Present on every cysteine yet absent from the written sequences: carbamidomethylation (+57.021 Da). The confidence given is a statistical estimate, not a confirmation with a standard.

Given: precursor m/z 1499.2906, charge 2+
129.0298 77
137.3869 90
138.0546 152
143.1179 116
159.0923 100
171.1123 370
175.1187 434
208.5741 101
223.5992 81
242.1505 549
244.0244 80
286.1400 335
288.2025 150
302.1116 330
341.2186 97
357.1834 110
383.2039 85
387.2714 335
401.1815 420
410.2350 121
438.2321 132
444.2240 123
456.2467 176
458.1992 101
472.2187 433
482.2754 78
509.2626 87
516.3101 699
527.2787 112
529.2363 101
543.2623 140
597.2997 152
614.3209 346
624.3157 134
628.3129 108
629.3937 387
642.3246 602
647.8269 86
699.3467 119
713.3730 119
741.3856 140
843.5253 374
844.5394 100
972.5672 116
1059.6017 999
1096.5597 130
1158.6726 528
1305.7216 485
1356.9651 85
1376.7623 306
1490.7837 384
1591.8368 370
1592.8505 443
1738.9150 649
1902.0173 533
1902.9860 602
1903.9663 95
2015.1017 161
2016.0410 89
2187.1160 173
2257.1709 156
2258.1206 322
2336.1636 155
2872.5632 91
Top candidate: GIAVDWVAGNLYFTNAFVSETLIEVLR
How sure: 99%
Matched intensity: 68%
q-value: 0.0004
Protein match: Low-density lipoprotein receptor-related protein 2 (LRP2, P98164)
Protein positions: 2149-2175
Taxon: Homo sapiens
Order not fixed by the main ion series: G1-I2, A8-N10, F13-N15, T21-L22
Peak labels:
1059.6017 y9
516.3101 y4
1738.9150 y15
642.3246 b6
242.1505 b3
1902.0173 y16
1158.6726 y10
1305.7216 y11
175.1187 y1
472.2187 int. AVDW
401.1815 int. VDW
629.3937 y5
1490.7837 precursor-NH3++
843.5253 y7
171.1123 b2
387.2714 y3
286.1400 int. AVD
302.1116 int. DW
1376.7623 y12
456.2467 b5
2015.1017 y17
2257.1709 y20
288.2025 y2
741.3856 b7
624.3157 b6-H2O
438.2321 b5-H2O
1096.5597 b11
972.5672 y8
143.1179 a2
159.0923 imm W
341.2186 b4

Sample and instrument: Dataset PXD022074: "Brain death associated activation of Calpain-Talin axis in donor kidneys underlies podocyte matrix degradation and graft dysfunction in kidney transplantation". Biological source: Homo sapiens. The sample: run type: fraction series; material: kidney cortex biopsy, pooled; fraction: gel slice 01. Peptides were generated by digestion with trypsin. MS/MS acquired on Q Exactive HF.